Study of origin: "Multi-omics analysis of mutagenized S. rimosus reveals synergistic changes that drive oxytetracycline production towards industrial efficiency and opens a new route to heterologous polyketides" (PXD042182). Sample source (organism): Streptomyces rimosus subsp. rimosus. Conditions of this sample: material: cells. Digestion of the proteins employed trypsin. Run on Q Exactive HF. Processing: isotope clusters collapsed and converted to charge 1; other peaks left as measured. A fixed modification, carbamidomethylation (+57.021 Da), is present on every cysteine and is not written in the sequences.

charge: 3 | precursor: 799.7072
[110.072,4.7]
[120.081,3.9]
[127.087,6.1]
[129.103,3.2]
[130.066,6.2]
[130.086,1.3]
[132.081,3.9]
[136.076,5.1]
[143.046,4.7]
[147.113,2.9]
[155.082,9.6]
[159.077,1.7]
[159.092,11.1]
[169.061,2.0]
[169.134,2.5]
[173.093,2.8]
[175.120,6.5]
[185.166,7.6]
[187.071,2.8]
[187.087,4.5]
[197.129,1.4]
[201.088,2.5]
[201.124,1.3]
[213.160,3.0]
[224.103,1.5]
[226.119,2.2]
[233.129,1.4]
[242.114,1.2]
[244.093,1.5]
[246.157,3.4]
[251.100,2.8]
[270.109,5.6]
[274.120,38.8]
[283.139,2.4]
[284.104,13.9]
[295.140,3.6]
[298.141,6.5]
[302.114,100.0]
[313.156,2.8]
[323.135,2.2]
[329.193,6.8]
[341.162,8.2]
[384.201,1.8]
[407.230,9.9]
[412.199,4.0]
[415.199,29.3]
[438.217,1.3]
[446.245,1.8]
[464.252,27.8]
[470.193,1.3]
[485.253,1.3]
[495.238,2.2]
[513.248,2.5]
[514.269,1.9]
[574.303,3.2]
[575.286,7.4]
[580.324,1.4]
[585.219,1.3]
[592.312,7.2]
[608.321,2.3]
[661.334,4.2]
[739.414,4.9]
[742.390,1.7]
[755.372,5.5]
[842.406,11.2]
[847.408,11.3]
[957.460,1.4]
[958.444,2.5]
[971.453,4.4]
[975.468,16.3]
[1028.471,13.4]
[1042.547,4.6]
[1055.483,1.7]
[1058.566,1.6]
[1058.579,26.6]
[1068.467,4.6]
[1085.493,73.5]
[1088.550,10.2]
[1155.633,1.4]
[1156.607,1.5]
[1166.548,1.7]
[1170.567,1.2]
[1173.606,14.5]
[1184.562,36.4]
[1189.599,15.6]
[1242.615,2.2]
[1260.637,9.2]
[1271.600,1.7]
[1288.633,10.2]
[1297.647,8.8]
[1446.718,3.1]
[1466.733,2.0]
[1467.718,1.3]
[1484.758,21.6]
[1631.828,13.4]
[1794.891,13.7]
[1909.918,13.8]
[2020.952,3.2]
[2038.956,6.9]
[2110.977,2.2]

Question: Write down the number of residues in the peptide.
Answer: 21 residues long.

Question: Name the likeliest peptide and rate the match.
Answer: EGTAEDYFPVN[+0.9840]DYRPLAEGPR
Chance of being right: 99%

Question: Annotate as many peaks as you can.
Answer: y9+ = 1058.579; y13+ = 1484.758; y10+ = 1173.606; y16+ = 1909.918; y15+ = 1794.891; y14+ = 1631.828; y11+ = 1288.633; y17+ = 2038.956; y3+ = 329.193; y1+ = 175.120; b3-H2O+ = 270.109; Imm-Y = 136.076; y7+ = 739.414; Imm-F = 120.081; y17-H2O+ = 2020.952; b2+ = 187.071; b2-H2O+ = 169.061; y13-H2O+ = 1466.733; a2+ = 159.077; y11-NH3+ = 1271.600; b6-H2O+ = 585.219; y13-NH3+ = 1467.718; b5-H2O+ = 470.193

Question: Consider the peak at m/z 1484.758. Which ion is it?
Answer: The identity of the m/z 1484.758 peak is y13+: the last 13 residues (PVNDYRPLAEGPR), charge 1+.

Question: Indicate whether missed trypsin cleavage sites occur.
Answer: None.

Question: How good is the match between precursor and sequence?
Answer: The theoretical value, m/z 799.7046, yields a relative error of +3.2 ppm.

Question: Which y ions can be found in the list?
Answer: y1, y3, y7, y9, y10, y11, y13, y14, y15, y16 and y17.